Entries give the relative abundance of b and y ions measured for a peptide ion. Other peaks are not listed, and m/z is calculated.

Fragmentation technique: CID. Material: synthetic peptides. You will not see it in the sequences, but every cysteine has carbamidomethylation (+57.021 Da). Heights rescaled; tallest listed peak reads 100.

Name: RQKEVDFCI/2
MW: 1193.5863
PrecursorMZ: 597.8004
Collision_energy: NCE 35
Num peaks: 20
285.167 11 b2
292.133 44 y2
321.190 2 b5^2
378.704 6 b6^2
413.262 21 b3
439.201 28 y3
452.238 19 b7^2
455.721 1 y7^2
519.750 3 y8^2
532.253 100 b8^2
542.305 28 b4
554.228 8 y4
641.373 47 b5
653.296 5 y5
756.400 98 b6
782.339 3 y6
903.468 82 b7
910.434 4 y7
1038.492 1 y8
1063.499 1 b8

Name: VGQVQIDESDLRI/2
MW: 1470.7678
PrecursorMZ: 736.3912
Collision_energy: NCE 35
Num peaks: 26
285.156 23 b3
288.203 15 y2
384.224 17 b4
401.287 49 y3
424.211 1 y7^2
512.283 15 b5
516.314 11 y4
544.783 2 y9^2
594.317 3 y10^2
603.346 27 y5
625.367 24 b6
658.346 11 y11^2
670.844 97 b12^2
686.857 8 y12^2
740.394 1 b7
847.416 100 y7
869.436 9 b8
956.468 4 b9
960.500 77 y8
1071.495 38 b10
1088.558 75 y9
1184.579 8 b11
1187.627 32 y10
1315.685 1 y11
1340.680 1 b12
1372.707 1 y12

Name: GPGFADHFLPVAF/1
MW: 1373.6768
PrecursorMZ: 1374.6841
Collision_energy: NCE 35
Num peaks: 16
433.245 1 y4
545.235 1 b6
546.329 1 y5
682.294 6 b7
693.397 1 y6
829.363 21 b8
830.456 11 y7
942.447 100 b9
945.483 1 y8
1016.520 1 y9
1039.500 2 b10
1138.568 27 b11
1163.588 2 y10
1209.605 51 b12
1220.610 20 y11
1317.663 1 y12

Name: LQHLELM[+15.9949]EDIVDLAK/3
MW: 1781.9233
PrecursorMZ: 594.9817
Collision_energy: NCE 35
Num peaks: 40
190.108 1 b3^2
218.150 5 y2
242.150 3 b2
273.168 1 y5^2
311.171 1 b5^2
329.710 5 y6^2
331.234 9 y3
367.713 3 b6^2
379.209 6 b3
387.224 2 y7^2
441.231 41 b7^2
446.261 26 y4
451.745 3 y8^2
492.293 14 b4
505.752 43 b8^2
525.263 26 y9^2
545.329 95 y5
563.266 100 b9^2
581.805 33 y10^2
619.808 36 b10^2
621.336 37 b5
646.326 4 y11^2
658.413 46 y6
669.342 8 b11^2
702.868 5 y12^2
726.856 13 b12^2
734.420 32 b6
771.398 10 y13^2
773.440 52 y7
783.398 5 b13^2
818.916 5 b14^2
835.427 2 y14^2
881.455 17 b7
902.483 77 y8
1010.498 3 b8
1049.518 3 y9
1125.525 10 b9
1162.602 1 y10
1238.609 1 b10
1291.645 1 y11

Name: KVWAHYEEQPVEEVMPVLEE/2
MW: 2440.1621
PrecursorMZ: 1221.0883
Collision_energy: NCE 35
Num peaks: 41
390.187 2 y3
414.250 1 b3
485.287 2 b4
489.255 1 y4
586.308 55 y5
622.346 3 b5
634.807 1 b10^2
684.341 1 b11^2
717.349 23 y6
748.862 1 b12^2
785.409 6 b6
813.383 5 b13^2
816.417 3 y7
862.918 12 b14^2
914.452 9 b7
928.438 28 b15^2
945.460 4 y8
976.964 11 b16^2
1014.467 1 y17^2
1026.498 41 b17^2
1043.495 18 b8
1074.502 10 y9
1083.040 53 b18^2
1107.507 2 y18^2
1147.562 49 b19^2
1157.041 8 y19^2
1171.553 64 b9
1173.571 3 y10
1268.606 2 b10
1270.624 20 y11
1367.674 17 b11
1398.682 5 y12
1496.717 18 b12
1527.725 2 y13
1625.759 12 b13
1656.767 1 y14
1724.828 41 b14
1819.831 2 y15
1855.868 100 b15
1952.921 1 b16
1956.890 3 y16

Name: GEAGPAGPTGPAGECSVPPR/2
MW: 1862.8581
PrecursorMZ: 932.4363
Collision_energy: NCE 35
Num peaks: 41
272.172 1 y2
315.130 1 b4
369.224 71 y3
412.183 1 b5
468.293 5 y4
483.220 5 b6
535.258 1 y10^2
540.241 7 b7
555.325 6 y5
614.293 2 y12^2
637.294 1 b8
662.819 6 y13^2
691.330 11 y14^2
715.356 14 y6
726.849 2 y15^2
738.342 12 b9
775.375 66 y16^2
795.363 11 b10
803.886 58 y17^2
839.404 38 y18^2
844.398 5 y7
892.416 4 b11
901.420 22 y8
963.453 9 b12
972.457 1 y9
1020.474 2 b13
1069.510 25 y10
1126.531 28 y11
1149.517 6 b14
1227.579 6 y12
1309.548 6 b15
1324.631 50 y13
1381.653 32 y14
1396.580 3 b16
1452.690 2 y15
1495.648 100 b17
1549.743 7 y16
1592.701 2 b18
1606.764 1 y17
1677.801 1 y18
1689.754 1 b19

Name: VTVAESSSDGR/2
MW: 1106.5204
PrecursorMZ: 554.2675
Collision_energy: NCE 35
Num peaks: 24
175.119 1 y1
201.123 17 b2
232.140 10 y2
300.192 12 b3
304.635 1 y6^2
347.167 13 y3
369.157 3 y7^2
371.229 25 b4
404.675 2 y8^2
434.199 32 y4
454.209 56 y9^2
500.271 29 b5
504.733 8 y10^2
521.231 51 y5
587.304 11 b6
608.263 100 y6
674.336 6 b7
737.306 88 y7
761.368 3 b8
808.343 100 y8
876.395 9 b9
907.412 77 y9
933.416 2 b10
1008.459 4 y10

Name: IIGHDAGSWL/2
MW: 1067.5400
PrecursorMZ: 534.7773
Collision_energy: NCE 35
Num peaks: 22
227.175 11 b2
268.645 1 b5^2
284.197 1 b3
304.164 1 b6^2
318.181 25 y2
332.674 1 b7^2
376.190 1 b8^2
393.182 1 y7^2
405.213 3 y3
421.256 4 b4
421.693 4 y8^2
462.235 6 y4
469.230 100 b9^2
478.235 5 y9^2
607.320 11 b6
648.299 3 y6
664.341 11 b7
751.373 56 b8
785.358 2 y7
842.379 46 y8
937.453 47 b9
955.463 5 y9

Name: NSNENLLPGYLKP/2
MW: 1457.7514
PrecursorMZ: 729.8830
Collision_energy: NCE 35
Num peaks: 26
244.166 5 y2
316.125 1 b3
357.250 2 y3
445.168 2 b4
450.781 1 y8^2
507.803 1 y9^2
520.313 1 y4
559.211 33 b5
572.324 1 y10^2
577.334 2 y5
629.346 3 y11^2
672.295 24 b6
672.351 24 b12^2
674.387 100 y6
785.379 39 b7
787.471 17 y7
882.432 1 b8
900.555 4 y8
939.453 1 b9
1014.598 5 y9
1102.516 6 b10
1143.641 2 y10
1215.600 19 b11
1257.684 2 y11
1343.695 5 b12
1344.716 3 y12

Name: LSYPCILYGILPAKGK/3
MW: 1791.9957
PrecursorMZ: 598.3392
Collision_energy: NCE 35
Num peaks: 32
201.123 3 b2
202.137 1 y4^2
204.134 1 y2
250.663 1 y5^2
307.205 1 y6^2
332.229 1 y3
364.187 2 b3
392.258 1 y8^2
403.266 1 y4
461.239 1 b4
473.790 2 y9^2
500.319 8 y5
530.332 1 y10^2
586.874 7 y11^2
613.403 2 y6
666.889 3 y12^2
715.415 100 y13^2
726.487 1 y7
734.354 2 b6
783.509 5 y8
795.442 1 b14^2
796.947 81 y14^2
840.463 31 y15^2
847.438 2 b7
946.572 1 y9
1010.502 1 b8
1059.656 1 y10
1067.523 1 b9
1172.740 1 y11
1180.607 1 b10
1293.691 1 b11
1390.744 1 b12

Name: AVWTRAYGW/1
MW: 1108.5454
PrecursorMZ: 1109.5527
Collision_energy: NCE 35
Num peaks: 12
357.192 7 b3
425.182 3 y3
458.240 12 b4
496.219 2 y4
614.341 100 b5
652.320 15 y5
685.378 28 b6
753.368 30 y6
848.441 30 b7
905.463 77 b8
939.447 27 y7
1038.516 4 y8

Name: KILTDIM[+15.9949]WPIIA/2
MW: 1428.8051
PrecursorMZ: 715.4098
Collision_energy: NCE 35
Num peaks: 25
203.139 1 y2
242.186 1 b2
316.223 1 y3
355.270 3 b3
413.276 17 y4
416.236 1 b7^2
456.318 3 b4
509.276 1 b8^2
557.802 8 b9^2
571.345 3 b5
599.355 9 y5
614.344 41 b10^2
670.886 100 b11^2
684.429 11 b6
746.391 5 y6
831.464 13 b7
859.475 2 y7
974.502 2 y8
1017.544 37 b8
1075.549 4 y9
1114.597 2 b9
1188.633 2 y10
1227.681 32 b10
1301.717 1 y11
1340.765 1 b11

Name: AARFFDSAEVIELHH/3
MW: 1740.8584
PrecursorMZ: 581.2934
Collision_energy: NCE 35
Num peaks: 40
268.135 1 y4^2
293.136 4 y2
297.163 1 b5^2
299.183 2 b3
324.677 10 y5^2
354.677 1 b6^2
374.211 17 y6^2
398.193 4 b7^2
406.220 17 y3
433.711 12 b8^2
438.732 4 y7^2
446.251 2 b4
474.251 6 y8^2
498.233 46 b9^2
517.767 22 y9^2
535.262 49 y4
547.767 19 b10^2
575.280 1 y10^2
593.319 5 b5
604.309 8 b11^2
648.346 100 y5
668.830 5 b12^2
708.346 17 b6
722.349 2 y12^2
725.372 4 b13^2
747.415 39 y6
793.902 34 b14^2
795.378 26 b7
800.399 2 y13^2
866.416 24 b8
876.457 14 y7
947.495 2 y8
995.458 53 b9
1034.526 1 y9
1094.526 23 b10
1149.553 1 y10
1207.611 1 b11
1296.622 1 y11
1336.653 1 b12
1449.737 2 b13

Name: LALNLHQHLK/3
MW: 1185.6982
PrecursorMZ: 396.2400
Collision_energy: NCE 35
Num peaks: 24
147.113 1 y1
185.128 8 b2
199.132 1 y3^2
260.197 1 y2
263.161 1 y4^2
298.213 1 b3
331.690 1 y5^2
331.703 1 b6^2
388.232 2 y6^2
397.256 1 y3
412.255 1 b4
445.254 4 y7^2
464.262 2 b8^2
501.796 100 y8^2
520.804 1 b9^2
525.314 1 y4
525.340 1 b5
537.314 52 y9^2
662.373 1 y5
662.398 1 b6
775.457 1 y6
790.457 1 b7
889.500 1 y7
927.516 1 b8